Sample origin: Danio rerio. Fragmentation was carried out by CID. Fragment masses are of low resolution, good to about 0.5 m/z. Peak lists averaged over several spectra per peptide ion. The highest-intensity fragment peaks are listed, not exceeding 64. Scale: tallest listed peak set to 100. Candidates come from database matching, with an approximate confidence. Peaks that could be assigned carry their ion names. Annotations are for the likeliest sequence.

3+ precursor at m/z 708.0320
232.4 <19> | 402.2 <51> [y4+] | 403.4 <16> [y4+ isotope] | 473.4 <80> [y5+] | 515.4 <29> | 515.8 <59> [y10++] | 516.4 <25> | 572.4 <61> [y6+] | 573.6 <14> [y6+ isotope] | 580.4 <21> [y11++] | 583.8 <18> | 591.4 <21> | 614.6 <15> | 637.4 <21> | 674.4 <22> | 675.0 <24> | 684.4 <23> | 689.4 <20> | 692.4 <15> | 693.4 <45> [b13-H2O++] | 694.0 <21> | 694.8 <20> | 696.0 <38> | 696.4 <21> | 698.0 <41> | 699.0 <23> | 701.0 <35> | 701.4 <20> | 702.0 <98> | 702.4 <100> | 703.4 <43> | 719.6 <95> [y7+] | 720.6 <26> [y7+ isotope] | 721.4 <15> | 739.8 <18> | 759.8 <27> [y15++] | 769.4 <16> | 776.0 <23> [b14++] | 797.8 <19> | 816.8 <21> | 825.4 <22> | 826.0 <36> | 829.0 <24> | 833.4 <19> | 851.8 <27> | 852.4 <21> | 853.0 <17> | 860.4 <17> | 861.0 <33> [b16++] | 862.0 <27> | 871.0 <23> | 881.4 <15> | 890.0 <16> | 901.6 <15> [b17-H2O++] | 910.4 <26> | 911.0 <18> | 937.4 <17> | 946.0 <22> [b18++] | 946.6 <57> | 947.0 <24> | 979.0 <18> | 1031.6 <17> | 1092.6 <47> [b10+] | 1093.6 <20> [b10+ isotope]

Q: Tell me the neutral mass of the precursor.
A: 2121.074 Da = 3 × (m/z − 1.00728).

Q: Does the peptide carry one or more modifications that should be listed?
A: No modification to report.

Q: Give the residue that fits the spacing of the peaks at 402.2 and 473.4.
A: The peaks are 71.2 apart, matching alanine (A) with residue mass 71.0.

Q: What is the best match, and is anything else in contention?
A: IKAEYEGDGEPTIFVAVAGR, very strong